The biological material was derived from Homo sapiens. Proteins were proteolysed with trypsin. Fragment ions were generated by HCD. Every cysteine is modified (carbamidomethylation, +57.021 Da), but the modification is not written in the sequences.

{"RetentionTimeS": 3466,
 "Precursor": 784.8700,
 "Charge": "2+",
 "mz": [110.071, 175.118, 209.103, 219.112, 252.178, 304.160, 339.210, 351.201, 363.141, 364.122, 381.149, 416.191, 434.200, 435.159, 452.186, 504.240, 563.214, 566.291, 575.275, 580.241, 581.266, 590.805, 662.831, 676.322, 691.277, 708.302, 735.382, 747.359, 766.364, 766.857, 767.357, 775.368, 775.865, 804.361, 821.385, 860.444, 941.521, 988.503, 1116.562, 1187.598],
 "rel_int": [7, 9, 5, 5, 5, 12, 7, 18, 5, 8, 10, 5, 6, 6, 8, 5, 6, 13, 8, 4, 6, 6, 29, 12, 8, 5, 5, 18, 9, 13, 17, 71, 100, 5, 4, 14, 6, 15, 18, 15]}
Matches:
1) QDHAQQLATAAEER at M+1 | good, 90%
Modified residues: none
Elemental formula: C63H102N22O25
Calculated monoisotopic mass: 1566.7386 Da
Matched intensity: 77%
Protein: Nuclear mitotic apparatus protein 1 (NUMA1, Q14980)
Position in protein: 579-592
Precursor neutral mass: 1567.725 Da (M+1 peak)
Stretches of unproven order: Q1-D2, A11-E12
Fragment matches: 110.071 [imm. H]; 175.118 [y1]; 209.103 [internal HA]; 304.160 [y2]; 363.141 [b3-18]; 364.122 [b3-17]; 381.149 [b3]; 435.159 [b4-17]; 452.186 [b4]; 504.240 [y4]; 563.214 [b5-17]; 575.275 [y5]; 580.241 [b5]; 662.831 [y12^2]; 676.322 [y6]; 691.277 [b6-17]; 708.302 [b6]; 747.359 [y7]; 775.368 [p-18^2]; 775.865 [p-17^2]; 804.361 [b7-17]; 821.385 [b7]; 860.444 [y8]; 988.503 [y9]; 1116.562 [y10]; 1187.598 [y11]